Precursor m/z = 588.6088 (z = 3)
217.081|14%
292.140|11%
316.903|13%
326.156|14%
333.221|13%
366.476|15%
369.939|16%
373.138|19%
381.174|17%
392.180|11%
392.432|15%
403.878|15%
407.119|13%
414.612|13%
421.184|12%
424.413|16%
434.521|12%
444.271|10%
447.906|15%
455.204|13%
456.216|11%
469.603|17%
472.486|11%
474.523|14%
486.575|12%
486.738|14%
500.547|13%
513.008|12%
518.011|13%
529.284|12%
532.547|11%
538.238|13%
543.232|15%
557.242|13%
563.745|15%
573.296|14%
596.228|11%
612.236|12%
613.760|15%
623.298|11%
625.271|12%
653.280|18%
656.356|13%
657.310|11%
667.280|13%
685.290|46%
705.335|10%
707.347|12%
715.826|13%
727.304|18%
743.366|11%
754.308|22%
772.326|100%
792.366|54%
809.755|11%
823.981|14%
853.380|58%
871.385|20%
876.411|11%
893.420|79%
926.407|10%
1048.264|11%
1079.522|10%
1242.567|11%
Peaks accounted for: 705.335 = y6; 792.366 = y7; 893.420 = y8; 1079.522 = y10; 1242.567 = y11; 685.290 = b6; 772.326 = b7; 871.385 = b8; 573.296 = y5-NH3; 876.411 = y8-NH3; 667.280 = b6-H2O; 754.308 = b7-H2O; 853.380 = b8-H2O; 292.140 = int(GPH); 455.204 = int(GPHY)
Candidates:
  TEGPHYSVTSDEQSVK, strong
Molecular formula: C74H114N20O30
Precursor mass error: +2.0 ppm
Backbone bonds with an ion: 6 of 15
From protein: Nidogen 2 (nid2a, A0A8D0AUZ1)
Precursor neutral mass: 1762.805 Da
Residues whose order the peaks leave open: T1-H5, D11-K16

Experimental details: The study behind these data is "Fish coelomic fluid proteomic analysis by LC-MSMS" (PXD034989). Proteolysis was carried out with trypsin. Note that the instrument was timsTOF Pro.